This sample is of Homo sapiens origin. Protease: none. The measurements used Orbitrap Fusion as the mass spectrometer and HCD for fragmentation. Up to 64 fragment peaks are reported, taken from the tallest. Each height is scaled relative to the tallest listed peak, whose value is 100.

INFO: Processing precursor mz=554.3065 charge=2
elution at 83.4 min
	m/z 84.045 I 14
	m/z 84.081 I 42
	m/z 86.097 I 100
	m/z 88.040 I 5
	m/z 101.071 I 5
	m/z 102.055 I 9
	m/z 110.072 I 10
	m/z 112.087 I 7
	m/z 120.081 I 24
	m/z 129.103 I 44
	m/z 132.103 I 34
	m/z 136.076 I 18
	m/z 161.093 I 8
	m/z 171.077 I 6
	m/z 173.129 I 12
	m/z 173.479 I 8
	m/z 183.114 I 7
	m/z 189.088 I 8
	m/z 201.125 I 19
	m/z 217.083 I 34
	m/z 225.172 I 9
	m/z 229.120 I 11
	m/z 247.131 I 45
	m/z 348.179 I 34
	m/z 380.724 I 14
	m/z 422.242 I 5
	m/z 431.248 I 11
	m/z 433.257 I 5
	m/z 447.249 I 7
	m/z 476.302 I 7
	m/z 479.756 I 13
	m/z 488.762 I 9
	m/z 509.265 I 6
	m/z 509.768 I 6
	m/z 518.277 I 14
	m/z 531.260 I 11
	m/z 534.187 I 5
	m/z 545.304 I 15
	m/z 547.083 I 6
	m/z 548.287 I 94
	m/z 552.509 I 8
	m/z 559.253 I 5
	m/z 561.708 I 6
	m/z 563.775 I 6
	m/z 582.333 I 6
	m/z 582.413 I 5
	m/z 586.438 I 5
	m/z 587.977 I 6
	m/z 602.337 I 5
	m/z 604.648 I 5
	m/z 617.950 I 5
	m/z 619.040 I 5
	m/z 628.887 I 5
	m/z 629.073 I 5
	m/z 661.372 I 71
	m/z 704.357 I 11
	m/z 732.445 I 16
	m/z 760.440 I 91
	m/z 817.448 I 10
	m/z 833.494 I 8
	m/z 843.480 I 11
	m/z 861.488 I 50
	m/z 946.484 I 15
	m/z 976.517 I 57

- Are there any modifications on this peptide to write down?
  Nope.

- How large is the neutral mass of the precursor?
  1106.598 Da, from (m/z − 1.00728) × 2.

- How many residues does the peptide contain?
  Number of residues: 9.

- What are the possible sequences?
    RLYDIVTDL 99%

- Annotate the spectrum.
  86.097 = Imm-L/I, 88.040 = Imm-D, 112.087 = Imm-R-NH3, 132.103 = y1, 136.076 = Imm-Y, 173.129 = internal-VT-CO, 183.114 = internal-VT-H2O, 189.088 = internal-TD-CO, 201.125 = internal-VT, 217.083 = internal-TD, 229.120 = y2-H2O, 247.131 = y2, 348.179 = y3, 380.724 = b6++, 422.242 = b7-H2O++, 431.248 = b7++, 433.257 = b3, 447.249 = y4, 479.756 = b8-H2O++, 488.762 = b8++, 531.260 = b4-NH3, 545.304 = precursor-H2O++, 548.287 = b4, 661.372 = b5, 732.445 = a6, 760.440 = b6, 833.494 = a7, 843.480 = b7-H2O, 861.488 = b7, 976.517 = b8